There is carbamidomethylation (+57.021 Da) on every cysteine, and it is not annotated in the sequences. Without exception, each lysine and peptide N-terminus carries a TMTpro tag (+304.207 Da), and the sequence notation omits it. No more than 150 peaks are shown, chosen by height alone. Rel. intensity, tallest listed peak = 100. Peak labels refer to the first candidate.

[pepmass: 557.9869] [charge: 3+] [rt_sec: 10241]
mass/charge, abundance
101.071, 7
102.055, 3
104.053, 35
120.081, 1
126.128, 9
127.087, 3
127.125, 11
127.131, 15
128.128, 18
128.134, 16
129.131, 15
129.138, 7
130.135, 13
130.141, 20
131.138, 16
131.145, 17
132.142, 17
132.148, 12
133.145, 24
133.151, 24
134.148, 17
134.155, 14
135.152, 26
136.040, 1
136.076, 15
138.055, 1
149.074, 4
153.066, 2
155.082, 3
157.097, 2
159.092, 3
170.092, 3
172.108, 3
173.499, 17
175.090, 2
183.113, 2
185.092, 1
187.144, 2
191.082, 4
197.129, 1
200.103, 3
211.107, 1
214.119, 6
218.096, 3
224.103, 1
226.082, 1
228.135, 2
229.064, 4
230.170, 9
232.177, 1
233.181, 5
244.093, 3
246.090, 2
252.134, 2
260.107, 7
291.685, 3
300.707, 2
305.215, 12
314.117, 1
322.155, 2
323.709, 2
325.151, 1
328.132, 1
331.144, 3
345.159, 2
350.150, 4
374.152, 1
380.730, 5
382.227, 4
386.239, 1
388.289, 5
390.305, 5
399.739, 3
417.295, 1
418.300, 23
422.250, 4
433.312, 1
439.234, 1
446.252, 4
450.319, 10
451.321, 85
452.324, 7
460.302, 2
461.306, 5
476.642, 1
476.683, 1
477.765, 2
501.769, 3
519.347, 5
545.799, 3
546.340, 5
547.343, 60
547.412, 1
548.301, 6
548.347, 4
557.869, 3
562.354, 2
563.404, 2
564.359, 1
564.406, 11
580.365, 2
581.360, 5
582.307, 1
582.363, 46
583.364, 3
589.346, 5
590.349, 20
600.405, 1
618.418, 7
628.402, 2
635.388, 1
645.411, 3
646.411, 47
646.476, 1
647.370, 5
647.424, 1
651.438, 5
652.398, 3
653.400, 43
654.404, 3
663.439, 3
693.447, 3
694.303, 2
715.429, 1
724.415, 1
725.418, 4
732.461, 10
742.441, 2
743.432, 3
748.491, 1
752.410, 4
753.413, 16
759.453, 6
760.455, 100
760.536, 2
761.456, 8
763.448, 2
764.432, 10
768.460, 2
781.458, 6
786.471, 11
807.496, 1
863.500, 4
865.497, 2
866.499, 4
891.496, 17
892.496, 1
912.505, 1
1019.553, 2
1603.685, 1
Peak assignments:
451.321: y1+
582.363: y2+
291.685: y2++
653.400: y3+
781.458: y4+
912.505: y5+
418.300: b1+
547.343: b2+
646.411: b3+
760.455: b4+
891.496: b5+
1019.553: b6+
433.312: y1-H2O+
635.388: y3-H2O+
763.448: y4-H2O+
764.432: y4-NH3+
628.402: b3-H2O+
742.441: b4-H2O+
743.432: b4-NH3+
390.305: a1+
519.347: a2+
618.418: a3+
732.461: a4+
863.500: a5+
172.108: int. QA-CO
200.103: int. QA
214.119: int. VN
218.096: int. NM-CO
246.090: int. NM
260.107: int. MQ
331.144: int. MQA
345.159: int. VNM
374.152: int. NMQ
101.071: imm. Q
102.055: imm. E
104.053: imm. M
305.215: cleaved tag
126.128: reporter ion
127.125: reporter ion
127.131: reporter ion
128.128: reporter ion
128.134: reporter ion
129.131: reporter ion
129.138: reporter ion
130.135: reporter ion
130.141: reporter ion
131.138: reporter ion
131.145: reporter ion
132.142: reporter ion
132.148: reporter ion
133.145: reporter ion
133.151: reporter ion
134.148: reporter ion
134.155: reporter ion
135.152: reporter ion
452.324: y1+ isotope
548.347: b2+ isotope
583.364: y2+ isotope
654.404: y3+ isotope
761.456: b4+ isotope
892.496: b5+ isotope
Suggested sequence: LEVNMQAMK
P(correct): 99%
Modified residues: only the fixed ones | Theoretical neutral mass: 1670.9345 Da | Error: +2.6 ppm | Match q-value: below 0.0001 | From protein: Myosin-10 (Myh10, Q61879) | Protein positions: 1565-1573 | Precursor neutral mass: 1670.939 Da | Order not shown by the fragments: none

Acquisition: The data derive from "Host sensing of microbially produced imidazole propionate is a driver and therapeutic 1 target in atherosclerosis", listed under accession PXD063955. The analysed material came from Mus musculus. Protein cleavage by trypsin. The mass spectrometer used was Orbitrap Fusion, with HCD as the fragmentation method.